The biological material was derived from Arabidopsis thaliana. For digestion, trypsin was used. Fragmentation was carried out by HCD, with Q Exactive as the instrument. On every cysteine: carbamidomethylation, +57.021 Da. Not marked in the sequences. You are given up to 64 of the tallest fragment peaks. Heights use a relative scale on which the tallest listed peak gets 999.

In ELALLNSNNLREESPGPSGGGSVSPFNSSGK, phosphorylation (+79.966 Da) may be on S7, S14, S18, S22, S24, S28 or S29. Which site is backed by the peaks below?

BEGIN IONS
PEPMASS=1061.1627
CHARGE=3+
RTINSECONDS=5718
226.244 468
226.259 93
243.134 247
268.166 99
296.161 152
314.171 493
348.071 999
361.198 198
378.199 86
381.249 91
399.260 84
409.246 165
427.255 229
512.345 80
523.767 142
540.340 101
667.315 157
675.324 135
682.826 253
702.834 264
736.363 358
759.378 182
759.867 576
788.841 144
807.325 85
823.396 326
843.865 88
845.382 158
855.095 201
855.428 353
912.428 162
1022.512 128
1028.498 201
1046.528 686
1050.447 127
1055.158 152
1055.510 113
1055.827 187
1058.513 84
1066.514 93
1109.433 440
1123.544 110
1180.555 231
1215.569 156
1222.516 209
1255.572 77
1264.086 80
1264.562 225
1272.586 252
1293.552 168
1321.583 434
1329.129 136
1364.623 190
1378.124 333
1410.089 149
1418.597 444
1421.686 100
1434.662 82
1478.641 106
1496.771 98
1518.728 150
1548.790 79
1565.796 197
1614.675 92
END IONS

Site: S14. Peptide: ELALLNSNNLREES(+79.97)PGPSGGGSVSPFNSSGK. A modification at S14 accounts for y15 2+ at 682.826, y17 2+ at 759.867 and y17 at 1518.728, whereas one at S18 does not. The modification must be on S14, not on S7, to fit y21 2+ at 1050.447 and b13 at 1496.771. The evidence from y15 2+ at 682.826, y17 2+ at 759.867 and y13 at 1180.555 fits S14 and not S22.

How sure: 0.95
Interpreted peaks: 759.867 [y17 2+] | 314.171 [b3] | 1321.583 [y26 2+] | 736.363 [y7] | 1378.124 [y27 2+] | 823.396 [y8] | 702.834 [y16-NH3 2+] | 682.826 [y15 2+] | 1272.586 [y26-H3PO4 2+] | 243.134 [b2] | 1180.555 [y13] | 427.255 [b4] | 1264.562 [y25 2+] | 1028.498 [precursor-H3PO4 3+] | 1565.796 [b14-H3PO4] | 409.246 [b4-H2O] | 1215.569 [y25-H3PO4 2+] | 296.161 [b3-H2O] | 1055.158 [precursor-H2O 3+] | 1518.728 [y17] | 1329.129 [y27-H3PO4 2+] | 1050.447 [y21 2+] | 1123.544 [y12] | 540.340 [b5] | 1421.686 [y16] | 1496.771 [b13] | 1066.514 [y11] | 378.199 [y4] | 399.260 [a4] | 1434.662 [y28 2+] | 512.345 [a5]